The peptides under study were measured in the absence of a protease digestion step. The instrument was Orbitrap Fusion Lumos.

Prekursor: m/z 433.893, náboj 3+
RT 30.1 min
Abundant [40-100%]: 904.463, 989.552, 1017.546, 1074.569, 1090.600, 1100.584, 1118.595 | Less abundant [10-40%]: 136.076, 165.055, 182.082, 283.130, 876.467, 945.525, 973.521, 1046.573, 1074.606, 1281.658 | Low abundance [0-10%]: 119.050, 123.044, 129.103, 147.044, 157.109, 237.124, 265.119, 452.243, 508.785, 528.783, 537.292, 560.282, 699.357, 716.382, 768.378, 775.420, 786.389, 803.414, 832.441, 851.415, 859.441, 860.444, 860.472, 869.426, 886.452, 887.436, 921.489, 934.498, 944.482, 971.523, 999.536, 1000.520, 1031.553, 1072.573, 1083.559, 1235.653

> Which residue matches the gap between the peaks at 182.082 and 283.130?
Measured gap 101.048 versus residue mass 101.048: a match to threonine (T).

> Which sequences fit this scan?
RTSSQRSTLTY
Estimated confidence: firm

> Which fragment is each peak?
a10 (1090.600), a9 (989.552), b10 (1118.595), b9 (1017.546), b10-H2O (1100.584), b8 (904.463), y1 (182.082), Y immonium (136.076), a8 (876.467), y2 (283.130), b8-H2O (886.452), b6 (716.382), b8-NH3 (887.436), b9-H2O (999.536), b7 (803.414), y2-H2O (265.119), b6-NH3 (699.357), b7-NH3 (786.389), a7 (775.420), b5 (560.282), b9-NH3 (1000.520)